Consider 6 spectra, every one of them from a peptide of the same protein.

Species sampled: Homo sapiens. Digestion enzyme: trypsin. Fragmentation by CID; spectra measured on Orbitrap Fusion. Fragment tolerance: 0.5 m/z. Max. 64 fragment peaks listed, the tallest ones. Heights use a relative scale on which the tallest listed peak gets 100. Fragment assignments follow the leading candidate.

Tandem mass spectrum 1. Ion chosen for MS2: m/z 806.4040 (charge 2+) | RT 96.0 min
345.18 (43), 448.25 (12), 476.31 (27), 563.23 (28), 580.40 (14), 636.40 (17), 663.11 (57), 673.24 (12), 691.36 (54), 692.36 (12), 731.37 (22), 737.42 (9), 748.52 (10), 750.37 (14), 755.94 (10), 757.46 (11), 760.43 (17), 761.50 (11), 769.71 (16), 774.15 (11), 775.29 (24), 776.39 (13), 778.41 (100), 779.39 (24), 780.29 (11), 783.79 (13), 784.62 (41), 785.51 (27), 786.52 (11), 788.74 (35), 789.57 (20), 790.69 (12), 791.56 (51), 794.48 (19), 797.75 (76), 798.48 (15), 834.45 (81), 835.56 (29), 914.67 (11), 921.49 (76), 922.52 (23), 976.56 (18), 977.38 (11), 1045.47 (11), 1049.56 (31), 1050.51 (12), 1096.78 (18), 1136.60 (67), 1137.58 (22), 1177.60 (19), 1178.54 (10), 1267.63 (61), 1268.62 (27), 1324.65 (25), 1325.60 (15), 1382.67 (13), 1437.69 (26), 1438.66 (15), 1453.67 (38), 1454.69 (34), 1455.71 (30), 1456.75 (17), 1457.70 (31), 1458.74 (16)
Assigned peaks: 636.40 y5, 737.42 y6 +T, 834.45 y7 +P, 921.49 y8 +S, 1049.56 y9 +Q, 1136.60 y10 +S, 1267.63 y11 +M, 345.18 b1 +(+229.16)-D, 476.31 b2 +M, 563.23 b3 +S, 691.36 b4 +Q, 778.41 b5 +S, 976.56 b7 +PT, 1177.60 b9 +SN, 1324.65 b10 +F, 1437.69 b11 +I, 760.43 b5-H2O, 1045.47 b8-H2O, 448.25 a2, 750.37 a5, 797.75 prec-H2O^2+, 692.36 b4 isotope, 779.39 b5 isotope, 835.56 y7 isotope, 922.52 y8 isotope, 977.38 b7 isotope, 1050.51 y9 isotope, 1137.58 y10 isotope, 1178.54 b9 isotope, 1268.62 y11 isotope, 1325.60 b10 isotope, 1438.66 b11 isotope
Best candidate: (+229.16)-DMSQSPTSNFIR [confident]

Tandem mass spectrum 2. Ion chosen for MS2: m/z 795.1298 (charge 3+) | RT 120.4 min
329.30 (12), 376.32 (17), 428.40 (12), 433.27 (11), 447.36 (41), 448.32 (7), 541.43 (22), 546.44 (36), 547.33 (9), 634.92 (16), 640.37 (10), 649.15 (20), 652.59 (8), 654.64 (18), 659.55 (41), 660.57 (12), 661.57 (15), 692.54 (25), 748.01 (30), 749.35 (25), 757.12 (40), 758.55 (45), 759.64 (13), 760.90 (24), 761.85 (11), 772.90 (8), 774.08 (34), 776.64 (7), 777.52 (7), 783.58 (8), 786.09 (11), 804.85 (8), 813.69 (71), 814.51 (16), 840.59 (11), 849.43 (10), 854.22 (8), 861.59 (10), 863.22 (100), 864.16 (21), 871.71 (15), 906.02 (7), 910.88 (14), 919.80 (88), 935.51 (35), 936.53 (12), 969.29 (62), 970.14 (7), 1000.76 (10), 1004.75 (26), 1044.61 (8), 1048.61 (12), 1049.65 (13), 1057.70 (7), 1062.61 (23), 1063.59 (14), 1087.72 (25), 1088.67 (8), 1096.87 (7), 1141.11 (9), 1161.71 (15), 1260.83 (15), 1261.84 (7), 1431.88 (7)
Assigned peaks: 376.32 y1 +K(+229.16), 447.36 y2 +A, 546.44 y3 +V, 659.55 y4 +L, 758.55 y5 +V, 871.71 y6 +I, 1000.76 y7 +E, 1087.72 y8 +S, 661.57 y10^2+ +PH, 541.43 y13^3+ +VSN, 861.59 b6, 1062.61 b8 +SN, 649.15 b10^2+ +PH, 692.54 b11^2+ +S, 757.12 b12^2+ +E, 813.69 b13^2+ +I, 863.22 b14^2+ +V, 919.80 b15^2+ +L, 969.29 b16^2+ +V, 1044.61 b8-H2O, 748.01 b12-H2O^2+, 854.22 b14-H2O^2+, 1004.75 b17^2+ or y17-H2O^2+, 448.32 y2 isotope, 547.33 y3 isotope, 660.57 y4 isotope, 759.64 y5 isotope, 1063.59 b8 isotope, 1088.67 y8 isotope
Best candidate: (+229.16)-QAVFSVSNPHSEIVLVAK(+229.16) [confident]

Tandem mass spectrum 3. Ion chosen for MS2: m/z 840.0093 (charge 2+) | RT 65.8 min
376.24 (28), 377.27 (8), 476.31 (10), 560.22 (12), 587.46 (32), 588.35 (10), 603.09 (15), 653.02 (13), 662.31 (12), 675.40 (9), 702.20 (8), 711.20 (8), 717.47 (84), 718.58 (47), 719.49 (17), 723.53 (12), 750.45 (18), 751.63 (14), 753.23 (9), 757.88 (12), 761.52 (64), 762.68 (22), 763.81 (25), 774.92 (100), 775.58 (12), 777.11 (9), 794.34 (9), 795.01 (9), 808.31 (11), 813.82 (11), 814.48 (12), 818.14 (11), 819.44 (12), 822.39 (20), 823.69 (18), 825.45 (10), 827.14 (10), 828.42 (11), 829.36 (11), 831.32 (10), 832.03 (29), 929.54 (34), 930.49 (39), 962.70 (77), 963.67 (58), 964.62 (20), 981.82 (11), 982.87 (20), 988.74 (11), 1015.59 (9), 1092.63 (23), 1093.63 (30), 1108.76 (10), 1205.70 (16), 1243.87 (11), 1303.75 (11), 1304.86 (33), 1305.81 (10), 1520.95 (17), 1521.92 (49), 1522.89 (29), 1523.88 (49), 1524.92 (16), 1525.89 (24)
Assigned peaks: 376.24 y1 +K(+229.16), 717.47 y4 +NQV, 929.54 y6 +PD, 1092.63 y7 +Y, 587.46 b1 +(+229.16)-K(+229.16), 750.45 b2 +Y, 962.70 b4 +PD, 1303.75 b7 +NQV, 814.48 y5-H2O, 831.32 prec-H2O^2+, 377.27 y1 isotope, 588.35 b1 isotope, 718.58 y4 isotope, 963.67 b4 isotope
Best candidate: (+229.16)-K(+229.16)YPDNQVK(+229.16) [confident]

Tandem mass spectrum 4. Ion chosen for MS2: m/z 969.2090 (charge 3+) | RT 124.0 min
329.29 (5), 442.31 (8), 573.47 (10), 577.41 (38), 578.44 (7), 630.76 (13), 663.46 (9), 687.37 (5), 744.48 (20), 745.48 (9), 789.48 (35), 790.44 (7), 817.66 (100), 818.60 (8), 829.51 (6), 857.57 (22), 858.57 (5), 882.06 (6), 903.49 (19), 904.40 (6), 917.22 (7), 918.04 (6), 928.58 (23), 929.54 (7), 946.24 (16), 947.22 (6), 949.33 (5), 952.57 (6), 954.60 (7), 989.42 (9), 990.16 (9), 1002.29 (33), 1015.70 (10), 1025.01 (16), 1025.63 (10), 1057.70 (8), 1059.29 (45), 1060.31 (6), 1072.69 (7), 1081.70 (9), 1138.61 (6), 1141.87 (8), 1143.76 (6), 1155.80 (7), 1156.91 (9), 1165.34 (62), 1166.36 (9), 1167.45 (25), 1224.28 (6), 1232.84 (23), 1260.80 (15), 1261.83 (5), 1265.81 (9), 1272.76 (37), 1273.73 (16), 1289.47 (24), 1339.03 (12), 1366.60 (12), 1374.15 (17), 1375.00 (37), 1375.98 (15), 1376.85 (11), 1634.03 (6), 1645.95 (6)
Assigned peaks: 577.41 y3 +SNK(+229.16), 789.48 y5 +PD, 903.49 y6 +N, 1260.80 y7 +K(+229.16), 687.37 y8^2+ +I, 1634.03 y10 +PY, 817.66 y10^2+, 882.06 y11^2+ +E, 946.24 y13^2+ +GA, 989.42 y14^2+ +S, 1025.01 y15^2+ +A, 1081.70 y16^2+ +I, 1138.61 y17^2+ +N, 1167.45 y18^2+ +G, 1232.84 y19^2+ +M, 1289.47 y20^2+ +L, 329.29 b1 +(+229.16)-V, 442.31 b2 +L, 573.47 b3 +M, 744.48 b5 +GN, 857.57 b6 +I, 928.58 b7 +A, 1015.70 b8 +S, 1072.69 b9 +G, 1143.76 b10 +A, 1272.76 b11 +E, 1645.95 b14 +PYI, 1002.29 b15^2+ +K(+229.16), 1059.29 b16^2+ +N, 1165.34 b18^2+ +PD, 1265.81 b20^2+ +SN, 829.51 a6, 578.44 y3 isotope, 745.48 b5 isotope, 790.44 y5 isotope, 858.57 b6 isotope, 904.40 y6 isotope, 929.54 b7 isotope, 1261.83 y7 isotope, 1273.73 b11 isotope
Best candidate: (+229.16)-VLMGNIASGAEPYIK(+229.16)NPDSNK(+229.16) [confident]

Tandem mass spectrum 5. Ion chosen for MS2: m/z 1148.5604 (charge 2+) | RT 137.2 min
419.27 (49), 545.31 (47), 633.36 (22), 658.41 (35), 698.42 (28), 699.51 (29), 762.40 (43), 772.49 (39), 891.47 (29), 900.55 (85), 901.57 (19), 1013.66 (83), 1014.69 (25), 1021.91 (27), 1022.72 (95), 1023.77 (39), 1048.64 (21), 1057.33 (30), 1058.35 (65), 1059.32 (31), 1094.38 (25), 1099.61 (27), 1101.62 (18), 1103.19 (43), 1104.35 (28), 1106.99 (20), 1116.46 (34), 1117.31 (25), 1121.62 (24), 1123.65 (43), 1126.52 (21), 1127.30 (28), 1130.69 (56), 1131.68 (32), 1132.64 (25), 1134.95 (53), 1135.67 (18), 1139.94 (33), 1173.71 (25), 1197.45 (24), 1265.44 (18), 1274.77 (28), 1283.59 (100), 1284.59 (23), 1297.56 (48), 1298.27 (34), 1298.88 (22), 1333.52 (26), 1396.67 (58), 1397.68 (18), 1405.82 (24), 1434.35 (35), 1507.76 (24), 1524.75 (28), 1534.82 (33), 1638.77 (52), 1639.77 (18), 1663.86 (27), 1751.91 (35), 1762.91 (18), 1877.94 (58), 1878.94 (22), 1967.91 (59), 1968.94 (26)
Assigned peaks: 419.27 y3 +MIR, 633.36 y5 +VD, 762.40 y6 +E, 891.47 y7 +E, 1123.65 y9 +TM, 1283.59 y10 +C(+57.02), 1396.67 y11 +L, 1524.75 y12 +Q, 1638.77 y13 +N, 1751.91 y14 +L, 1967.91 y16 +SE, 545.31 b3 +(+229.16)-VSE, 658.41 b4 +L, 772.49 b5 +N, 900.55 b6 +Q, 1013.66 b7 +L, 1173.71 b8 +C(+57.02), 1274.77 b9 +T, 1405.82 b10 +M, 1534.82 b11 +E, 1663.86 b12 +E, 1762.91 b13 +V, 1877.94 b14 +D, 1507.76 y12-NH3, 1139.94 prec-H2O^2+, 901.57 b6 isotope, 1014.69 b7 isotope, 1284.59 y10 isotope, 1397.68 y11 isotope, 1639.77 y13 isotope, 1878.94 b14 isotope, 1968.94 y16 isotope
Best candidate: (+229.16)-VSELNQLC(+57.02)TMEEVDMIR [confident]

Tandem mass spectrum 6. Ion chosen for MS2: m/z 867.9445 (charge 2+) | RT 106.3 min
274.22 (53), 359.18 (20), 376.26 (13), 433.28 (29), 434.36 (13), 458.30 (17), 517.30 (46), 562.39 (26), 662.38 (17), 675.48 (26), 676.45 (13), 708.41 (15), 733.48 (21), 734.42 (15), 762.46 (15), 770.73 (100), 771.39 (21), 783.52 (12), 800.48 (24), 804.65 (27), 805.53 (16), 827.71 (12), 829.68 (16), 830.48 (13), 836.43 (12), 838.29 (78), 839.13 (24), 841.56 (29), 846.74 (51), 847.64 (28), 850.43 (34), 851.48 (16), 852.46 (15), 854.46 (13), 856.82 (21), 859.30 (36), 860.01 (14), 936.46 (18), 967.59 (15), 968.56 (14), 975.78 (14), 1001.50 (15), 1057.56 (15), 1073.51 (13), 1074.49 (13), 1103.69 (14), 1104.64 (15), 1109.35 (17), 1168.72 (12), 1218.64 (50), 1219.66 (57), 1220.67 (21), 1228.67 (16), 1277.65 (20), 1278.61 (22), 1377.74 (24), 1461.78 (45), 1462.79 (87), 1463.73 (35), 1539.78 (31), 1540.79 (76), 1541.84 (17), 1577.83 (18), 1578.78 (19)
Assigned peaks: 274.22 y2 +VR, 517.30 y4 +QD, 1073.51 y9, 1220.67 y10 +F, 1277.65 y11 +G, 359.18 b1 +(+229.16)-E, 458.30 b2 +V, 662.38 b4 +GF, 733.48 b5 +A, 1103.69 b8 +LQE, 1218.64 b9 +D, 1461.78 b11 +QD, 859.30 prec-H2O^2+
Best candidate: (+229.16)-EVGFALQEDQDVR [confident]

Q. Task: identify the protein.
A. Dedicator of cytokinesis protein 10 (DOCK10, Q96BY6).